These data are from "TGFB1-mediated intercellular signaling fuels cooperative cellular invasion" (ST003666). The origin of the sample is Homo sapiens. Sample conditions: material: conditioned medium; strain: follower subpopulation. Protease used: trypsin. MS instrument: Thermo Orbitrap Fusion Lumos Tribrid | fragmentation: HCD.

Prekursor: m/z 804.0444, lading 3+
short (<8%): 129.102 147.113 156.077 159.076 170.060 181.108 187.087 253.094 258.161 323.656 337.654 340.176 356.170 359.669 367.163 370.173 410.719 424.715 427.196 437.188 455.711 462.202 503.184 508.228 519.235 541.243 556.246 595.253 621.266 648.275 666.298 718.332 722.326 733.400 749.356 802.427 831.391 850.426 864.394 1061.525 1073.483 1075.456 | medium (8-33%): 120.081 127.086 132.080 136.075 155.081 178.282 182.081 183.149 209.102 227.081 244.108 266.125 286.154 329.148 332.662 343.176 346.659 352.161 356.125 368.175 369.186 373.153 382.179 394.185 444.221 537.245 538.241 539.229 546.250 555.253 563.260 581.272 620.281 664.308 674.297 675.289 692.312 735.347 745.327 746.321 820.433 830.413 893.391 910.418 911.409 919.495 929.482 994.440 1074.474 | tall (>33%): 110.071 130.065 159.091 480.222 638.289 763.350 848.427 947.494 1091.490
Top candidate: VDHQTGPIVWGEPGTNGQHAFY
ID confidence: 98%
Elemental formula: C109H152N30O33
Error: -1.0 ppm
Matched intensity: 65%
Bonds covered: 13 of 21
Protein match: Glucose-6-phosphate isomerase (GPI, P06744)
Species: Homo sapiens
Precursor neutral mass: 2409.111 Da
Order not shown by the fragments: V1-H3, W10-E12, G14-N16, G17-Q18, H19-A20
Fragment assignments: 159.091 [imm W] | 1091.490 [y10] | 947.494 [b9] | 848.427 [b8] | 638.289 [b6] | 110.071 [imm H] | 480.222 [b4] | 537.245 [y4] | 581.272 [b5] | 820.433 [a8] | 120.081 [imm F] | 352.161 [b3] | 382.179 [y3-H2O] | 546.250 [y10²⁺] | 555.253 [internal PGTNGQ] | 735.347 [b7] | 620.281 [b6-H2O] | 368.175 [b7²⁺] | 373.153 [internal WGE] | 244.108 [internal WG] | 209.102 [internal HA] | 994.440 [y9] | 919.495 [a9] | 830.413 [b8-H2O] | 136.075 [imm Y] | 929.482 [b9-H2O] | 266.125 [internal HQ] | 1074.474 [y10-NH3] | 329.148 [y2] | 286.154 [internal VW] | 563.260 [b5-H2O] | 127.086 [internal GP-CO] | 394.185 [internal GQHA] | 343.176 [internal VWG] | 182.081 [y1] | 155.081 [internal GP] | 722.326 [y6] | 370.173 [internal PGTN] | 1073.483 [y10-H2O] | 621.266 [b6-NH3] | 519.235 [y4-H2O] | 427.196 [internal PGTNG] | 258.161 [internal VW-CO] | 831.391 [b8-NH3] | 181.108 [internal HA-CO] | 356.170 [internal HAF] | 648.275 [y5-NH3] | 424.715 [b8²⁺] | 253.094 [internal DH] | 437.188 [internal NGQH] | 159.076 [internal TG]